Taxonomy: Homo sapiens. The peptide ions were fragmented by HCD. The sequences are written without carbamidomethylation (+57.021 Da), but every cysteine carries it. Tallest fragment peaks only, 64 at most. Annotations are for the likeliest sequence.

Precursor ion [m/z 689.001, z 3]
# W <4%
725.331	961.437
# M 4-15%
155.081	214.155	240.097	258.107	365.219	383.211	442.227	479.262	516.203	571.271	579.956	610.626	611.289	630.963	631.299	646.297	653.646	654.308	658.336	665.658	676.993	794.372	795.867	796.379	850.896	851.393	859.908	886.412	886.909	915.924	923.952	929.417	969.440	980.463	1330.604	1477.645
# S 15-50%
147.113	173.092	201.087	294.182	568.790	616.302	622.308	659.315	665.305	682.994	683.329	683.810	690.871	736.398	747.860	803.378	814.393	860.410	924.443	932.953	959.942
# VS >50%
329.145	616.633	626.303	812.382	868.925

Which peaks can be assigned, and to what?
147.113 → y1
173.092 → a2
201.087 → b2
240.097 → internal-EQ-H2O
258.107 → internal-EQ
294.182 → y2
329.145 → b3
365.219 → y3
442.227 → b4
479.262 → y4
516.203 → internal-DDRE
568.790 → y9++
571.271 → b5
622.308 → y15+++
626.303 → y10++
665.305 → b11++
682.994 → precursor-H2O+++
683.329 → precursor-NH3+++
683.810 → y11++
736.398 → y6
747.860 → y12++
796.379 → b7-H2O
803.378 → y13-H2O++
812.382 → y13++
814.393 → b7
850.896 → b14++
851.393 → b14++ iso1
860.410 → y14-NH3++
868.925 → y14++
886.412 → b15++
923.952 → y15-H2O++
924.443 → y15-NH3++
929.417 → b8
932.953 → y15++
959.942 → b16++
980.463 → y8

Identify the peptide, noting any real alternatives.
AEQIEKDDREDKENAFK
Estimated probability: 0.99
Alternatives: none in contention